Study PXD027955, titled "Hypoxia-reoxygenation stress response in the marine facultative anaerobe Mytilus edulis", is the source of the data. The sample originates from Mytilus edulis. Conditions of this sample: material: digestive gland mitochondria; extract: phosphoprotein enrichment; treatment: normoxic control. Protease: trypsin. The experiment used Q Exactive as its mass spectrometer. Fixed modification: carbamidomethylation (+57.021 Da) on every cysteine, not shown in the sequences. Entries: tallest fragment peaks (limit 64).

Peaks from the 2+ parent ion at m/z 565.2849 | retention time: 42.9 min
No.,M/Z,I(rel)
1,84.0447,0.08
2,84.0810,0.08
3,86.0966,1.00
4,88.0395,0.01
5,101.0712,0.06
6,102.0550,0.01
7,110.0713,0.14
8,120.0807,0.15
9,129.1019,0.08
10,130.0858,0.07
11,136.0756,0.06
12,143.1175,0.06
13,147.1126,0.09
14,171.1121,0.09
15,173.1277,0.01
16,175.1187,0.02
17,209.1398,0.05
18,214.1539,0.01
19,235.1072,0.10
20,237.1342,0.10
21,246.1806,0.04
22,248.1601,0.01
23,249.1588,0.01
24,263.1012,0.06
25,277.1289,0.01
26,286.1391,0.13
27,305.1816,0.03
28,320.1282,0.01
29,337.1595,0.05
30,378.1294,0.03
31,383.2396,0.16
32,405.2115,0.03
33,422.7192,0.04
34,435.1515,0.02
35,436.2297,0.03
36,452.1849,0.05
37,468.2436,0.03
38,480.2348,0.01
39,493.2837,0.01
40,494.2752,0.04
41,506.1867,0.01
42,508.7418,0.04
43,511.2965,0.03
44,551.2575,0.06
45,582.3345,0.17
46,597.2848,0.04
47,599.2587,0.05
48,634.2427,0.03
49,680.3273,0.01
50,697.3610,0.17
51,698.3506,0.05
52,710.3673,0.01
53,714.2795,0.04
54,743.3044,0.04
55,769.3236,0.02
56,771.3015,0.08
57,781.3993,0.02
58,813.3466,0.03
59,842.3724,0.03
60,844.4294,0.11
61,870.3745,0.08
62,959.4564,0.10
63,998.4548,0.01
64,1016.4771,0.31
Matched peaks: y1 +K at 147.1126; y2 +V at 246.1806; y3 +H at 383.2396; y4 +Q at 511.2965; y5 +A at 582.3345; y6 +D at 697.3610; y7 +F at 844.4294; y7^2 at 422.7192; y8 +D at 959.4564; y8^2 at 480.2348; y9 +G at 1016.4771; y9^2 at 508.7418; b2 +IG at 171.1121; b3 +D at 286.1391; y1-H2O at 129.1019; y1-NH3 at 130.0858; y4-H2O at 493.2837; y4-NH3 at 494.2752; a2 at 143.1175; internal HV-CO at 209.1398; internal DF-CO at 235.1072; internal HV at 237.1342; internal DF at 263.1012; internal AQH at 337.1595; internal DFD at 378.1294; internal GDFD at 435.1515; internal AQHV at 436.2297; internal DAQH at 452.1849; imm. Q-NH3 at 84.0447; imm. K-NH3 at 84.0810; imm. L/I at 86.0966; imm. D at 88.0395; imm. Q at 101.0712; imm. H at 110.0713; imm. F at 120.0807
Best match: IGDFDAQHVK - firm
Calculated mass: 1128.5564 Da
Explained intensity: 81%
Bond coverage: 9 of 9
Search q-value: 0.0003
Species: Mytilus edulis
Stretches of unproven order: none